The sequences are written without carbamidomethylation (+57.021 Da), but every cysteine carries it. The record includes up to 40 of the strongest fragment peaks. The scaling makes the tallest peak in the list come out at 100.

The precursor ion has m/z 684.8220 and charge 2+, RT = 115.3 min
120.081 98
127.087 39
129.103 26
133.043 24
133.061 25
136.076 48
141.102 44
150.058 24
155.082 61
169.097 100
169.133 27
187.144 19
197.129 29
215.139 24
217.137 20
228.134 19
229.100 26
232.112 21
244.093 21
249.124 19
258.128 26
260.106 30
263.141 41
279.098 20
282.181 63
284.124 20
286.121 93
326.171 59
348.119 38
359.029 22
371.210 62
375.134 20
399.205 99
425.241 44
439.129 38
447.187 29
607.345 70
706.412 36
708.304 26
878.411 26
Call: YDCVVAIGPMIM
Estimated probability: 90%
Modified residues: only the fixed ones
Calculated monoisotopic mass: 1367.6288 Da
Error: +0.5 ppm
Share of listed intensity explained: 16%
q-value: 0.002
Precursor neutral mass: 1367.629 Da
Termini: one end was not made by the enzyme
Peak labels: y1+ = 150.06 | y2+ = 263.14 | b2+ = 279.10 | b3+ = 439.13 | b6+ = 708.30 | b8+ = 878.41 | Imm-C(cam) = 133.04 | Imm-Y = 136.08

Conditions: Sample conditions: organism: Clostridium kluyveri-dominated enrichment culture; material: cell pellet; medium: mineral medium. The proteins were cleaved with trypsin. Data were collected with HCD fragmentation on Q Exactive.